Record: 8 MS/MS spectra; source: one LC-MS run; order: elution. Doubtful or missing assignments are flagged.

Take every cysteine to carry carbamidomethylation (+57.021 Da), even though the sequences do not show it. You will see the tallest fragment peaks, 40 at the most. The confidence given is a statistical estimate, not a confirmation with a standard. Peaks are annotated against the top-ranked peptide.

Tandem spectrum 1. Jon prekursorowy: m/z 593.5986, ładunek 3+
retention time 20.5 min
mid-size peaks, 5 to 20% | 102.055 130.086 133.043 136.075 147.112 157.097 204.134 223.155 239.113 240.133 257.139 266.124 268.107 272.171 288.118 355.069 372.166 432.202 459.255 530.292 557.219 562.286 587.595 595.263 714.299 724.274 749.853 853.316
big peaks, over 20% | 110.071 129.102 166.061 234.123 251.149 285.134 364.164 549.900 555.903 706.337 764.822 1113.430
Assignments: y1 at 147.112 | y2 at 204.134 | y3 at 364.164 | y6 at 724.274 | y7 at 853.316 | y9 at 1113.430 | y9²⁺ at 557.219 | y12²⁺ at 714.299 | y13²⁺ at 764.822 | y14³⁺ at 555.903 | b2 at 251.149 | y1-H2O at 129.102 | y1-NH3 at 130.086 | a2 at 223.155 | p-H2O³⁺ at 587.595 | internal HT at 239.113 | internal TGE at 288.118 | imm E at 102.055 | imm H at 110.071 | imm C(cam) at 133.043 | imm Y at 136.075
Assignment: IHTGEKPYECAECGK
Match probability: 0.90
Other contenders: none in contention

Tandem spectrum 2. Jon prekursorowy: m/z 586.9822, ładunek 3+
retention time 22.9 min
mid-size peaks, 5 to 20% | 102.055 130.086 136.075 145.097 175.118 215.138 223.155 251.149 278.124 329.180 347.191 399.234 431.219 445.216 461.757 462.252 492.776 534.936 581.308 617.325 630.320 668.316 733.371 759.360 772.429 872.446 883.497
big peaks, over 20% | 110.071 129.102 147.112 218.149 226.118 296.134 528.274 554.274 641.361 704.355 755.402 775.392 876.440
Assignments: y1 at 147.112 | y2 at 218.149 | y3 at 347.191 | y6 at 617.325 | y7 at 704.355 | y8 at 775.392 | y9 at 876.440 | b3 at 399.234 | b4 at 528.274 | b5 at 641.361 | b6 at 755.402 | b7 at 883.497 | b8²⁺ at 492.776 | y1-H2O at 129.102 | y1-NH3 at 130.086 | y3-H2O at 329.180 | p-NH3³⁺ at 581.308 | imm E at 102.055
Assignment: RIEELNKTASGNVEAK
Match probability: 0.99
Other contenders: none in contention

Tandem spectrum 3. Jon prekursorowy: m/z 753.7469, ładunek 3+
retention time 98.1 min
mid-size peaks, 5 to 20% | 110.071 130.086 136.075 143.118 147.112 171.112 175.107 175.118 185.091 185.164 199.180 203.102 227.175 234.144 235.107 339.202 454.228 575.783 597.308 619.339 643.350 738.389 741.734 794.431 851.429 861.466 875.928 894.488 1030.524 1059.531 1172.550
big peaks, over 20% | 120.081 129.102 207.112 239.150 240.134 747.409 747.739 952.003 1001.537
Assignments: y1 at 147.112 | y2 at 234.144 | y5 at 619.339 | y7 at 861.466 | y13²⁺ at 794.431 | y15²⁺ at 894.488 | y16²⁺ at 952.003 | y17²⁺ at 1001.537 | y1-H2O at 129.102 | y1-NH3 at 130.086 | b2-H2O at 239.150 | b2-NH3 at 240.134 | b2-H2O²⁺ at 120.081 | b3-NH3 at 339.202 | b4-NH3 at 454.228 | p-H2O³⁺ at 747.409 | p-NH3³⁺ at 747.739 | internal LL-CO at 199.180 | internal LL at 227.175
Assignment: QKVDSLLENLEKIEKEQSK as its M+1 isotope
Match probability: 0.90
Other contenders: none in contention

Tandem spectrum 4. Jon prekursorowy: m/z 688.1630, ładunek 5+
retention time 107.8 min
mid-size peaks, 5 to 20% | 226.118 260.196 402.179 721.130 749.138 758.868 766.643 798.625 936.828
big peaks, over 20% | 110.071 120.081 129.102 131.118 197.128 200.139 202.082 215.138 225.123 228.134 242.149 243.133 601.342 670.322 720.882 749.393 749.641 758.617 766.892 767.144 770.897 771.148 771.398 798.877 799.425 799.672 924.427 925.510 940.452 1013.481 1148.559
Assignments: y2 at 260.196 | y11²⁺ at 601.342 | y25³⁺ at 936.828 | b2 at 243.133 | y1-H2O at 129.102 | b2-H2O at 225.123 | a2 at 215.138
Assignment: ELISNASDALDKIRYESLTDPSKLDSGKELK as its M+1 isotope
Match probability: 0.60
Other contenders: none in contention

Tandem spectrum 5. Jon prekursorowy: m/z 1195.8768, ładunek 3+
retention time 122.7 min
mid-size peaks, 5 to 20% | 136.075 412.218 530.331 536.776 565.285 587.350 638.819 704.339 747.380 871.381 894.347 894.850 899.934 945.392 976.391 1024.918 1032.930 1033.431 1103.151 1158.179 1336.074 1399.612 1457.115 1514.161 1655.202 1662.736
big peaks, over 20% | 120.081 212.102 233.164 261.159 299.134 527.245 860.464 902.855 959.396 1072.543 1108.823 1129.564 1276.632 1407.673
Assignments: y5 at 530.331 | y6 at 587.350 | y7 at 747.380 | y8 at 860.464 | y10 at 1072.543 | y10²⁺ at 536.776 | y11 at 1129.564 | y11²⁺ at 565.285 | y12 at 1276.632 | y12²⁺ at 638.819 | y13 at 1407.673 | y13²⁺ at 704.339 | y26²⁺ at 1457.115 | y30²⁺ at 1662.736 | y30³⁺ at 1108.823 | b2 at 261.159 | b18²⁺ at 1032.930 | a2 at 233.164 | internal PN at 212.102 | internal PNS at 299.134 | internal PNSL at 412.218 | internal PNSLD at 527.245 | imm F at 120.081 | imm Y at 136.075 | b18²⁺ 13C at 1033.431
Assignment: LFPNSLDQTDMHGDSEYNIMFGPDICGPGTKK as its M+1 isotope
Match probability: 0.90
Other contenders: none in contention

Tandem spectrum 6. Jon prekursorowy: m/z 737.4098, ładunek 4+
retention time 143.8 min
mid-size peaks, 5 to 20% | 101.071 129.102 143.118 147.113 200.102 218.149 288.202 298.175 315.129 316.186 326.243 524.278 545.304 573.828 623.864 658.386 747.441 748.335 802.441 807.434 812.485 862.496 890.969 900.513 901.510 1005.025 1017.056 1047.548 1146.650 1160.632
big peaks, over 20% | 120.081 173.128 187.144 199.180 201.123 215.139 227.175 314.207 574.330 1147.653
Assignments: y1 at 147.113 | y9 at 862.496 | y20²⁺ at 1017.056 | b2 at 215.139 | b3 at 316.186 | y1-H2O at 129.102 | b3-H2O at 298.175 | a2 at 187.144 | internal TLV at 314.207
Assignment: TLTLVDTGIGMTKADLINNLGTIAKSGTK
Match probability: 0.30
Other contenders: TLTIVDTGIGMTKADLINNLGTIAKSGTK, 0.30

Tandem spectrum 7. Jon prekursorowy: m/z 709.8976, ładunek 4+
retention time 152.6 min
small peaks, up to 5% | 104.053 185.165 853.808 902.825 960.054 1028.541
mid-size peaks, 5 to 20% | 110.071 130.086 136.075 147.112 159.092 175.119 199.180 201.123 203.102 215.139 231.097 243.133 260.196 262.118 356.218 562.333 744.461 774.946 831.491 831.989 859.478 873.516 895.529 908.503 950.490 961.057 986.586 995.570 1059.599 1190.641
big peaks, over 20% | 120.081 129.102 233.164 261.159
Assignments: y1 at 147.112 | y2 at 260.196 | y8 at 873.516 | y9 at 986.586 | y10²⁺ at 562.333 | y14²⁺ at 774.946 | y15²⁺ at 831.491 | y16²⁺ at 895.529 | y17²⁺ at 960.054 | y18²⁺ at 995.570 | y24³⁺ at 859.478 | y25³⁺ at 908.503 | b2 at 261.159 | y1-H2O at 129.102 | y1-NH3 at 130.086 | a2 at 233.164 | internal LS at 201.123 | internal LT at 215.139 | internal FGG at 262.118 | imm M at 104.053 | imm H at 110.071 | imm F at 120.081 | y15²⁺ 13C at 831.989
Assignment: IFGGLDMLAEKLPNLTHLNLSGNKLK
Match probability: 0.90
Other contenders: none in contention

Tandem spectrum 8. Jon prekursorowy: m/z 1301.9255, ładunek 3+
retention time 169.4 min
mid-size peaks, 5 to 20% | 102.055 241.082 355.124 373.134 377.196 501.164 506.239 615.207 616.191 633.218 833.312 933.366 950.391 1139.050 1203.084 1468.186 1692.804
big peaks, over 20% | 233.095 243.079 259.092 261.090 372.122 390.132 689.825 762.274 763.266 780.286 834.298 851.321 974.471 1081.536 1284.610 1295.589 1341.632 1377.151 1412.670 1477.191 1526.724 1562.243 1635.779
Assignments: y3 at 377.196 | y4 at 506.239 | y11²⁺ at 689.825 | y16²⁺ at 974.471 | y18²⁺ at 1081.536 | y19²⁺ at 1139.050 | y20²⁺ at 1203.084 | y21²⁺ at 1284.610 | y22²⁺ at 1341.632 | y23²⁺ at 1377.151 | y24²⁺ at 1412.670 | y25²⁺ at 1477.191 | y26²⁺ at 1526.724 | y27²⁺ at 1562.243 | y28²⁺ at 1635.779 | y29²⁺ at 1692.804 | b2 at 261.090 | b3 at 390.132 | b5 at 633.218 | b6 at 780.286 | b7 at 851.321 | b8 at 950.391 | y25-H2O²⁺ at 1468.186 | b2-H2O at 243.079 | b3-H2O at 372.122 | b4-H2O at 501.164 | b5-H2O at 615.207 | b5-NH3 at 616.191 | b6-H2O at 762.274 | b6-NH3 at 763.266 | b7-H2O at 833.312 | b7-NH3 at 834.298 | b8-NH3 at 933.366 | a1 at 102.055 | a2 at 233.095 | p-H2O³⁺ at 1295.589 | internal EE-H2O at 241.082 | internal EE at 259.092 | internal EEN-H2O at 355.124 | internal EEN at 373.134
Assignment: EMEENFAVEAANYQDTIGRLQDEIQNMKEEMAR as its M+1 isotope
Match probability: 0.90
Other contenders: none in contention

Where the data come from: Sample from Homo sapiens. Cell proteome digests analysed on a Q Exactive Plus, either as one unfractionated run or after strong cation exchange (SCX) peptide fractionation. Experimental condition: method: strong cation exchange fractionation; extract: strong cation exchange peptide fraction; fraction: SCX fraction X. The enzyme used for digestion was trypsin. How were the ions fragmented? By HCD.